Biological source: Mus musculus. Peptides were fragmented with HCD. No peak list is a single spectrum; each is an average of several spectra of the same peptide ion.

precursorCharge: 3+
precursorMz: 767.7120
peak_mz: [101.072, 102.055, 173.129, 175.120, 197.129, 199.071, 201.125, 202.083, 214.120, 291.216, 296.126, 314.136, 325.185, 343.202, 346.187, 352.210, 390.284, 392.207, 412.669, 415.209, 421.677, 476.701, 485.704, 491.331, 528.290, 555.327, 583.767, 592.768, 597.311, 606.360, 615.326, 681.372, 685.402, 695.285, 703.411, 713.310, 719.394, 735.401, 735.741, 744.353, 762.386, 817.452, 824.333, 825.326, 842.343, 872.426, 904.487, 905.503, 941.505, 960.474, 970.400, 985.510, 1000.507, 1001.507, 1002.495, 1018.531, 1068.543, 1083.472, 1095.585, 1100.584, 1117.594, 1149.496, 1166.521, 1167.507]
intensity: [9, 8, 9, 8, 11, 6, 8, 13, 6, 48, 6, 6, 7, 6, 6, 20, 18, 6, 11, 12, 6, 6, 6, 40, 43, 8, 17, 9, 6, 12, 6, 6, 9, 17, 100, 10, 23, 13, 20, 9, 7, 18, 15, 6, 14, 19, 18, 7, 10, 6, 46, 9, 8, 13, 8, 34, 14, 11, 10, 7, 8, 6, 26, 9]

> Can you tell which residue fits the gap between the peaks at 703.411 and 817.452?
A difference of 114.041 is observed; it matches asparagine (N), residue mass 114.043.

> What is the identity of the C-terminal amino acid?
Lysine, i.e. K.

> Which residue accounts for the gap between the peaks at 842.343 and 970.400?
The separation is 128.057, consistent with glutamine (Q) at residue mass 128.059.

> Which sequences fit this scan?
{"[+144.1021]-SNS[+79.9663]LSEQLTVNSNPDTVK[+144.1021]": 0.95}

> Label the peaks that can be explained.
y1	291.216
y2	390.284
y3	491.331
y4	606.360
y5	703.411
y5(2+)	352.210
y6	817.452
y7	904.487
y8	1018.531
y9	1117.594
b2	346.187
b6	842.343
b7	970.400
y5-18	685.402
y5-18(2+)	343.202
y8-17	1001.507
y9-17	1100.584
b3-98	415.209
b4-98	528.290
b5-98	615.326
b5-18	695.285
b6-18	824.333
b6-17	825.326
b7-98	872.426
b8-98	985.510
b9-18	1166.521
b9-17	1167.507
int(LS-28)	173.129
int(LS)	201.125
int(NS)	202.083
int(VN)	214.120
int(PDT-18)	296.126
int(PDT)	314.136
Q immonium	101.072
E immonium	102.055
y7 isotope	905.503
y8-17 isotope	1002.495